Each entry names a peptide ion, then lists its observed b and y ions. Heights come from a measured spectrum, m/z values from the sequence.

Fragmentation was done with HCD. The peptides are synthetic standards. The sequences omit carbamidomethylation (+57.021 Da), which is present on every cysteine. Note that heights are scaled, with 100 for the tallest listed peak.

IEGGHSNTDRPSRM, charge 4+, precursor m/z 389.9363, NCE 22
243.1339	9	b2
323.6763	5	y5 2+
357.1768	3	b4
400.8561	13	y10 3+
419.8633	4	y11 3+
431.7136	3	y7 2+
438.8704	99	y12 3+
481.8846	100	y13 3+
488.7351	4	y8 2+
490.2442	1	y4
532.2511	17	y9 2+
600.7806	3	y10 2+
657.8020	3	y12 2+

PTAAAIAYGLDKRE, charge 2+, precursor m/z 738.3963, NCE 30
148.0604	14	y1
199.1077	20	b2
270.1448	29	b3
304.1616	8	y2
341.1819	47	b4
412.2191	68	b5
432.2565	58	y3
476.2484	5	y8 2+
525.3031	24	b6
532.7904	4	y9 2+
547.2834	9	y4
596.3402	18	b7
603.8275	11	y11 2+
639.3461	20	y12 2+
660.3675	5	y5
664.8697	7	b13 2+
689.8699	18	y13 2+
717.3890	38	y6
759.4036	3	b8
880.4523	53	y7
951.4894	100	y8
1044.5360	7	b11
1064.5735	57	y9
1135.6106	40	y10
1206.6477	24	y11
1277.6848	20	y12
1378.7325	9	y13

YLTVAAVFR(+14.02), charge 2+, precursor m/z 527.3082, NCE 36
189.1346	19	y1
277.1547	29	b2
336.2030	6	y2
378.2024	9	b3
435.2714	10	y3
506.3085	31	y4
577.3456	92	y5
676.4141	39	y6
777.4617	100	y7
890.5458	8	y8

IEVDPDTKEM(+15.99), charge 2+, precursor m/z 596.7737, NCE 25
166.0532	3	y1
243.1339	100	b2
342.2024	11	b3
368.6627	24	y6 2+
423.1908	3	y3
426.1762	3	y7 2+
457.2293	14	b4
475.7104	3	y8 2+
524.2385	4	y4
540.2317	2	y9 2+
639.2654	2	y5
736.3182	31	y6
851.3452	13	y7
950.4135	19	y8
1079.4562	3	y9

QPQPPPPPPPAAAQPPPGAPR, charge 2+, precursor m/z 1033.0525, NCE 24
226.1186	3	b2
272.1717	1	y2
354.1772	6	b3
451.2299	2	b4
548.2827	2	b5
594.3358	2	y6
613.8356	2	y13 2+
662.3621	2	y14 2+
691.3886	18	y7
710.8884	9	y15 2+
759.4148	32	y16 2+
807.9412	27	y17 2+
819.4471	1	y8
856.4676	83	y18 2+
890.4843	1	y9
920.4968	6	y19 2+
1033.5465	100	b10
1226.6641	3	y13
1323.7168	7	y14
1420.7695	10	y15
1517.8223	10	y16
1614.8751	10	y17
1711.9279	5	y18

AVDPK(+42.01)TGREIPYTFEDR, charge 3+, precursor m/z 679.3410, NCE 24
171.1128	17	b2
286.1397	14	b3
383.1925	2	b4
464.2140	26	y7 2+
498.7591	6	b9 2+
555.3011	7	b10 2+
566.2569	3	y4
603.8275	2	b11 2+
667.3046	5	y5
691.8386	6	y11 2+
742.3624	8	y12 2+
827.4152	5	y13 2+
830.3679	5	y6
875.9416	100	y14 2+
927.4207	42	y7
933.4550	96	y15 2+
982.9893	1	y16 2+
996.5109	5	b9
1109.5950	9	b10

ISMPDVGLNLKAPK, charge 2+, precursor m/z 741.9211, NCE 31
147.1128	8	y1
201.1234	19	b2
244.1656	27	y2
315.2027	12	y3
443.2976	5	y4
470.3029	10	y9 2+
527.8164	5	y10 2+
556.3817	1	y5
576.3428	100	y11 2+
641.8630	33	y12 2+
670.4246	7	y6
685.3790	7	y13 2+
783.5087	4	y7
840.5302	31	y8
939.5986	14	y9
1054.6255	10	y10
1151.6783	58	y11
1239.6765	3	b12
1282.7188	3	y12
1369.7509	3	y13

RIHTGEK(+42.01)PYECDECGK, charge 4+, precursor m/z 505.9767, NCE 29
147.1128	3	y1
204.1343	5	y2
288.8277	9	b7 3+
347.6852	2	b6 2+
364.1649	11	y3
384.6362	5	y6 2+
407.2514	4	b3
418.5473	1	b10 3+
432.7379	100	b7 2+
481.2643	15	b8 2+
493.2075	8	y4
508.2990	2	b4
562.7960	11	b9 2+
608.2344	20	y5
627.3173	6	b10 2+
694.3631	5	b6
768.2651	31	y6
864.4686	15	b7
897.3077	10	y7
1060.3710	1	y8

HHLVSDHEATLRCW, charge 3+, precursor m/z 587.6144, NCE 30
138.0662	3	b2 2+
205.0972	12	y1
275.1251	63	b2
345.1719	18	b6 2+
365.1278	12	y2
368.1840	1	y5 2+
413.7014	45	b7 2+
478.2227	60	b8 2+
513.7412	21	b9 2+
521.2289	15	y3
536.7533	33	y8 2+
564.2651	5	b10 2+
594.2667	7	y9 2+
634.3130	21	y4
637.7828	21	y10 2+
687.3170	30	y11 2+
689.3365	45	b6
698.8577	3	b12 2+
735.3607	58	y5
743.8590	63	y12 2+
806.3978	100	y6
812.3884	35	y13 2+
826.3954	4	b7
935.4404	52	y7
1072.4993	6	y8
1187.5262	3	y9
1274.5582	9	y10
1373.6267	5	y11

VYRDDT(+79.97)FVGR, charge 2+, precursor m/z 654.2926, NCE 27
175.1190	25	y1
232.1404	69	y2
331.2088	29	y3
419.2401	12	b3
478.2773	100	y4
523.2267	21	y8 2+
534.2671	41	b4
649.2940	92	b5
659.2913	15	y5
774.3182	13	y6
1076.4448	29	b8